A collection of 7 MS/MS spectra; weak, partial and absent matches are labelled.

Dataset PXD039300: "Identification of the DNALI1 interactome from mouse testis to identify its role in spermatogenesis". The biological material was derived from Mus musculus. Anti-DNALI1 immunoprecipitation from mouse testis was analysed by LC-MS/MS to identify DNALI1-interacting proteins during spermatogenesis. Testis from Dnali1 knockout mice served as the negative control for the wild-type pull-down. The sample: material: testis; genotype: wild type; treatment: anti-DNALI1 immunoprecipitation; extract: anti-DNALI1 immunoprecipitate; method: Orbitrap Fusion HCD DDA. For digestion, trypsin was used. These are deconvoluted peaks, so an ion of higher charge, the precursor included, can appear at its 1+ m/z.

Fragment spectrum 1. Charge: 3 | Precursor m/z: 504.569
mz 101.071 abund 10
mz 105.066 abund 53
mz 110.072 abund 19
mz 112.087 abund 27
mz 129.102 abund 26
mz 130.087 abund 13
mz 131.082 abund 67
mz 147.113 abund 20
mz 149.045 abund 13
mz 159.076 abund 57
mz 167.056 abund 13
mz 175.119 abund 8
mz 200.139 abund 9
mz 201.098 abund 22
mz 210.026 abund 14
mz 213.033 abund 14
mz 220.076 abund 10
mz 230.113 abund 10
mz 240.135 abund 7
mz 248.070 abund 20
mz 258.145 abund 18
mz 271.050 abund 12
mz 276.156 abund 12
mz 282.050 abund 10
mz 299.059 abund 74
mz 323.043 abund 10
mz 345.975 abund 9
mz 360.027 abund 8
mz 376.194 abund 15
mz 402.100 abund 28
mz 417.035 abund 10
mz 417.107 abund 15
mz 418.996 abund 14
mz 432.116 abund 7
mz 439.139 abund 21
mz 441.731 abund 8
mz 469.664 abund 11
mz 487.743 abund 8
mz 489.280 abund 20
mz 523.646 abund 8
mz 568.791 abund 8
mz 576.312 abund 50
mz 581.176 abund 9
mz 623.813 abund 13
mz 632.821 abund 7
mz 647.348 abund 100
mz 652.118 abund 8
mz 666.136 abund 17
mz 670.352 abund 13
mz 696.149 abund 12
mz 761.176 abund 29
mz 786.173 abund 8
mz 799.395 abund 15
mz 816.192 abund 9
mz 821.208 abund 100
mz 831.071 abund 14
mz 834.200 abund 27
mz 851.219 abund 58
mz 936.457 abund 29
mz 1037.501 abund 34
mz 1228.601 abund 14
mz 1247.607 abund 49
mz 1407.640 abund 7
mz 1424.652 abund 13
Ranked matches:
1. SC[+57.0215]QVTHEGHTVEK	0.99
Molecular formula: C61H98N20O23S; Monoisotopic mass: 1510.6834 Da; Bonds covered: 9 of 12; Observed mass: 1510.685 Da; Specificity: one end was not made by the enzyme; Residues the ladder does not order: G8-V11
Fragment assignments: 101.071: immonium Q, 110.072: immonium H, 129.102: y1-H2O, 130.087: y1-NH3, 147.113: y1, 220.076: a2, 248.070: b2, 258.145: y2-H2O, 276.156: y2, 568.791: y10++, 623.813: y11-H2O++, 632.821: y11++, 670.352: y6, 799.395: y7, 936.457: y8, 1037.501: y9, 1247.607: y11-NH3, 1407.640: y12-NH3, 1424.652: y12

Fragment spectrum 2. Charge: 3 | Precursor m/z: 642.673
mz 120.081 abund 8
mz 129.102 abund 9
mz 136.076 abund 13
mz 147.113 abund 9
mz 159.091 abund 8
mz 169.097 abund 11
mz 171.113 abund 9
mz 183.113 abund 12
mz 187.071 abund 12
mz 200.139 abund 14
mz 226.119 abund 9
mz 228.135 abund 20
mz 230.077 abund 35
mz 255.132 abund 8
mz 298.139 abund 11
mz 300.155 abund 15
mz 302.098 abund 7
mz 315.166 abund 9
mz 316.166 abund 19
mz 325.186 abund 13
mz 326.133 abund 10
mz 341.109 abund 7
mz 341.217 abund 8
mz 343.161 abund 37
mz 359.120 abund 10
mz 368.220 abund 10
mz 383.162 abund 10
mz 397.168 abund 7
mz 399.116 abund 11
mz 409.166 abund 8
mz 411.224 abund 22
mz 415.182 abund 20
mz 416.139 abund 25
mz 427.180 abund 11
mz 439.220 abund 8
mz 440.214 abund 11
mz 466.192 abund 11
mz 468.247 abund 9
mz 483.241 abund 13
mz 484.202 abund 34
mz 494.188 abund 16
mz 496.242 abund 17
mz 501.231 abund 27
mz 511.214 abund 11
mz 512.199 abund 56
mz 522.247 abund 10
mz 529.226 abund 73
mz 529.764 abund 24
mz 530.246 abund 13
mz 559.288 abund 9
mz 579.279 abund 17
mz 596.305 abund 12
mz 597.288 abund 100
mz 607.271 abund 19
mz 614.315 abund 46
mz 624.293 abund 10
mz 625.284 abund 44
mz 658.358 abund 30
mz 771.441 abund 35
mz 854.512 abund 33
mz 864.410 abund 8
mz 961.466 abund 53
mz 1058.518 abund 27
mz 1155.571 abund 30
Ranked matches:
1. APQVYVLPPPAEEMTK[+27.9949]K	0.85
Molecular formula: C88H140N20O26S; Monoisotopic mass: 1924.9968 Da; Bonds covered: 8 of 16; Observed mass: 1924.997 Da; Residues the ladder does not order: A1-P2, Q3-Y5, A11-K16
Fragment assignments: 129.102: y1-H2O, 136.076: immonium Y, 147.113: y1, 169.097: b2, 529.764: y9++, 559.288: b5, 658.358: b6, 771.441: b7, 864.410: y7, 961.466: y8, 1058.518: y9, 1155.571: y10

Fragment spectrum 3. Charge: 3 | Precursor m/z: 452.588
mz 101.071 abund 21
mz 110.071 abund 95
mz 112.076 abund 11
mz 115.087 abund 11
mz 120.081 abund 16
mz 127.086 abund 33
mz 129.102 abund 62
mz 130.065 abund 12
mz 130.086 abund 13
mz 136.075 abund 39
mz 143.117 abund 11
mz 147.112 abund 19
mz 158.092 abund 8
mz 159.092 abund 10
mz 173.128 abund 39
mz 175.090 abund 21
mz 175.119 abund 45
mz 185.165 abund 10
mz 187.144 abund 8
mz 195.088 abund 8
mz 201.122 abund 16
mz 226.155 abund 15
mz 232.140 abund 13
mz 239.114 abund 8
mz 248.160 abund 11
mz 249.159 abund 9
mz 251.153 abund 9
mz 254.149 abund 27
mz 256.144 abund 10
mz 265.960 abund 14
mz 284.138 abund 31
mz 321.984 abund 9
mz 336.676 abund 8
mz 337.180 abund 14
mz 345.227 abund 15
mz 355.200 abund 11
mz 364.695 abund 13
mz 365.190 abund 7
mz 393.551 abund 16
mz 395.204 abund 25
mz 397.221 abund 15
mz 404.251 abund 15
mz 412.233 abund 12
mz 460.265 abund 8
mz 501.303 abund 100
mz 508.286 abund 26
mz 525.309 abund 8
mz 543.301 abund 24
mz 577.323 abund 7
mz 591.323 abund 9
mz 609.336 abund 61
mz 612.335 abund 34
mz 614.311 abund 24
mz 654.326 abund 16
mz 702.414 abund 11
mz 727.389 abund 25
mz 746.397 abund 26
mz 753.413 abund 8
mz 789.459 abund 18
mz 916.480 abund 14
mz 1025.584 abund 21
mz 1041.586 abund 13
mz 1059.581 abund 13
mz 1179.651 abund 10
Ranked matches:
1. AMKPWIQPK[+27.9949]TK	0.90
Molecular formula: C63H102N16O15S; Monoisotopic mass: 1354.7431 Da; Bonds covered: 7 of 10; Observed mass: 1354.742 Da; Residues the ladder does not order: A1-K3, P4-W5
Fragment assignments: 101.071: immonium Q, 129.102: y1-H2O, 130.086: y1-NH3, 147.112: y1, 159.092: immonium W, 175.090: a2, 248.160: y2, 251.153: y4++, 355.200: b6-H2O++, 397.221: internal-PWI, 404.251: y3, 412.233: internal-KPW, 501.303: y4, 612.335: y5-NH3, 614.311: b5, 727.389: b6, 1025.584: y8

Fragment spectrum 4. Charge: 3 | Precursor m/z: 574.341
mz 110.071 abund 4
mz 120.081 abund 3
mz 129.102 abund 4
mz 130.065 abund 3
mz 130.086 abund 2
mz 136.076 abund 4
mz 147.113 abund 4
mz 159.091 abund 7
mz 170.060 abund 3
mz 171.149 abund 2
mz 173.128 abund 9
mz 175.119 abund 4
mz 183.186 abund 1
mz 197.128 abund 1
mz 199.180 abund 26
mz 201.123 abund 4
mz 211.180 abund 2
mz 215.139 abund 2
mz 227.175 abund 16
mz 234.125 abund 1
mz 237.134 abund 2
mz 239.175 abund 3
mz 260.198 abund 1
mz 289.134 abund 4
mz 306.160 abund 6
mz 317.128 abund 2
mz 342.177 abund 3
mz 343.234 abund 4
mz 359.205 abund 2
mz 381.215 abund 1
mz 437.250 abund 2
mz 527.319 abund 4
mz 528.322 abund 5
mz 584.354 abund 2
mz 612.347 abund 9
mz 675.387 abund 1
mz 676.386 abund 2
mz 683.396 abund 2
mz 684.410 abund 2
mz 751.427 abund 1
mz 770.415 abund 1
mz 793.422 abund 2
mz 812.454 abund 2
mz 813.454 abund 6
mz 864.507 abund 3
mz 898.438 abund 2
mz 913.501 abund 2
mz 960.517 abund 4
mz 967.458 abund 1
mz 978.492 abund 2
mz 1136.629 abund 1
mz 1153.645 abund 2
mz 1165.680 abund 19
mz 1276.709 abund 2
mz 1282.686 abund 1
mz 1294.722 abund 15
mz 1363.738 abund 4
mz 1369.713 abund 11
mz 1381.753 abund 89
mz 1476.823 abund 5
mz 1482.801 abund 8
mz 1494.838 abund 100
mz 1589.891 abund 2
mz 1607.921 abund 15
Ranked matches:
1. LLISEGNLLRPGVPSR	0.75
Observed mass: 1720.001 Da
Fragment assignments: 173.128: internal-IS-CO, 175.119: y1, 197.128: internal-VP, 199.180: a2, 201.123: internal-IS, 227.175: b2, 342.177: y3-NH3, 359.205: y3, 612.347: y6, 751.427: y7-NH3, 864.507: y8-NH3, 1165.680: y11, 1276.709: y12-H2O, 1294.722: y12, 1363.738: y13-H2O, 1381.753: y13, 1476.823: y14-H2O, 1494.838: y14, 1607.921: y15

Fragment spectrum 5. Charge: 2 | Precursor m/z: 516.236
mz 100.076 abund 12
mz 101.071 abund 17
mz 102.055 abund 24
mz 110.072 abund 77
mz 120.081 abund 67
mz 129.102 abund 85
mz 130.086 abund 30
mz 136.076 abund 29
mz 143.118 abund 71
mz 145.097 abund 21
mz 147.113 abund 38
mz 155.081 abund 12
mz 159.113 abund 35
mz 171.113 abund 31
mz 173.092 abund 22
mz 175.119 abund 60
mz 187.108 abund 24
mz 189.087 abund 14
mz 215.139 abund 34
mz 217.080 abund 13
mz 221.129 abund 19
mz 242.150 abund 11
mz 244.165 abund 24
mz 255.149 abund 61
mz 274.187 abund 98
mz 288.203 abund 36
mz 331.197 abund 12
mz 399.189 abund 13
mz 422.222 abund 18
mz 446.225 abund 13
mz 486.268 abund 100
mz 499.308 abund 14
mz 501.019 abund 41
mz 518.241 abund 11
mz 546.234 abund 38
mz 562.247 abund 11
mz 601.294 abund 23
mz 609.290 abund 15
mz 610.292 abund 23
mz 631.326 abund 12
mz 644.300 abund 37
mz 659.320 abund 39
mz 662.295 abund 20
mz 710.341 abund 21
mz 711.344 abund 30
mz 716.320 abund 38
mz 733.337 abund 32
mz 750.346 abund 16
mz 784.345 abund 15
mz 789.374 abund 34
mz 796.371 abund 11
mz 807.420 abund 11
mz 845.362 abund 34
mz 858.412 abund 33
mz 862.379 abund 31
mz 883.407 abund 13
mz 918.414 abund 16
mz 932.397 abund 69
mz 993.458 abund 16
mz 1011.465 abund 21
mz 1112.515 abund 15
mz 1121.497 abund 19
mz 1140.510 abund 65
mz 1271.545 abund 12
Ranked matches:
1. VSEDDPDVR	0.99
Molecular formula: C41H66N12O19; Monoisotopic mass: 1030.4567 Da; Bonds covered: 7 of 8; Observed mass: 1030.457 Da; Specificity: one end was not made by the enzyme; Residues the ladder does not order: P6-D7
Fragment assignments: 102.055: immonium E, 159.113: a2, 175.119: y1, 187.108: b2, 274.187: y2, 486.268: y4, 601.294: y5, 716.320: y6, 845.362: y7, 932.397: y8

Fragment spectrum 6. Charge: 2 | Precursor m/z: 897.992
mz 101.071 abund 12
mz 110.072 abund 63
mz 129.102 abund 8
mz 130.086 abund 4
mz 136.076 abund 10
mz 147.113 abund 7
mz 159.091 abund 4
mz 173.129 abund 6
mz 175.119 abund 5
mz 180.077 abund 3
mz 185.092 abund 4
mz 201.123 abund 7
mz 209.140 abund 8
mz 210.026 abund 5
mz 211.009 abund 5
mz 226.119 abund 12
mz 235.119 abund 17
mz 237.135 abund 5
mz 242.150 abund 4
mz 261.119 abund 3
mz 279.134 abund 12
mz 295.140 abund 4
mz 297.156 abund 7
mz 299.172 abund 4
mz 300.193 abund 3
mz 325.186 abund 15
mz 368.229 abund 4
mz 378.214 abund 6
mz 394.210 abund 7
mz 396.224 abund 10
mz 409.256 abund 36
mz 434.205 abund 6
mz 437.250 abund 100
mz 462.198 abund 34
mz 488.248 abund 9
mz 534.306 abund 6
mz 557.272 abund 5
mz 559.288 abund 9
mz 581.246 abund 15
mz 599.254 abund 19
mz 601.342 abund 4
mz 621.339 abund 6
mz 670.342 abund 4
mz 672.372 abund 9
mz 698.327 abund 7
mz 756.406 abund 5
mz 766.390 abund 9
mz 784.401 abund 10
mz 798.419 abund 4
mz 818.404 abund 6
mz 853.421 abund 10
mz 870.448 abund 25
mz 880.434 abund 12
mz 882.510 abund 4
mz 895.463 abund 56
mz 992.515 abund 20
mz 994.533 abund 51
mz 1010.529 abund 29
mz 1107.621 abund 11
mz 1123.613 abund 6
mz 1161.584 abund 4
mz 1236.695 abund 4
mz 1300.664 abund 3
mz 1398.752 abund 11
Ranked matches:
1. APQVYILPPP[+15.9949]AEQLSR	0.20
2. APQVYILPP[+15.9949]PAEQLSR	0.10
Observed mass: 1793.969 Da
Fragment assignments, assuming the first: 101.071: immonium Q, 136.076: immonium Y, 175.119: y1, 297.156: b3, 325.186: internal-PQV, 368.229: a4, 378.214: b4-H2O, 396.224: b4, 488.248: internal-PQVY, 559.288: b5, 672.372: b6, 798.419: y7-H2O, 882.510: b8, 895.463: y8-H2O, 992.515: y9-H2O, 1010.529: y9, 1123.613: y10, 1236.695: y11

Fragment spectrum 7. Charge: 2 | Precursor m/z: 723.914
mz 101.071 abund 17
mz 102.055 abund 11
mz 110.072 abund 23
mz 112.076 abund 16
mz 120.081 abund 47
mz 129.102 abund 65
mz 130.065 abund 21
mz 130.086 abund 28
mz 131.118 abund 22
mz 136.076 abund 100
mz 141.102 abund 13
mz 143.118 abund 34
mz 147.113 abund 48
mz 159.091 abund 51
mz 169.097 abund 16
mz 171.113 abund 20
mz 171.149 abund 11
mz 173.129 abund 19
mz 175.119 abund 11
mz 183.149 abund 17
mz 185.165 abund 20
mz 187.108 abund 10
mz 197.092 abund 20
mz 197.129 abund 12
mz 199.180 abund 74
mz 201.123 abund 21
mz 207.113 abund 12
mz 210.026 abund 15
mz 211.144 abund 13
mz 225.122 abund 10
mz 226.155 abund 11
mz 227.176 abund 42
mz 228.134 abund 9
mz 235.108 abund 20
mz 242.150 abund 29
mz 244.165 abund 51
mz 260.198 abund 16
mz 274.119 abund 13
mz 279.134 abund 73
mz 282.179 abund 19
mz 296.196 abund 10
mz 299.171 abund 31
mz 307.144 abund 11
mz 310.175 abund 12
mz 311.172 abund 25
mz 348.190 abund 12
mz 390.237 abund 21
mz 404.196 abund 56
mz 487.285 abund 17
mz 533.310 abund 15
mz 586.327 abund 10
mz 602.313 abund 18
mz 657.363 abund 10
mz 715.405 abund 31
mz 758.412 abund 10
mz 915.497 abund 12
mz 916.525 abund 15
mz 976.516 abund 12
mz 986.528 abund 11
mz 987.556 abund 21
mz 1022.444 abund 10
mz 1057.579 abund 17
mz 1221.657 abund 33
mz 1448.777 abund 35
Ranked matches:
1. LIYAASLLDSGVPK	0.75
Observed mass: 1445.813 Da
Fragment assignments: 129.102: y1-H2O, 130.086: y1-NH3, 136.076: immonium Y, 147.113: y1, 199.180: a2, 226.155: y2-H2O, 227.176: b2, 244.165: y2, 348.190: internal-IYA, 390.237: b3, 487.285: y5, 602.313: y6, 715.405: y7, 915.497: y9, 1057.579: y11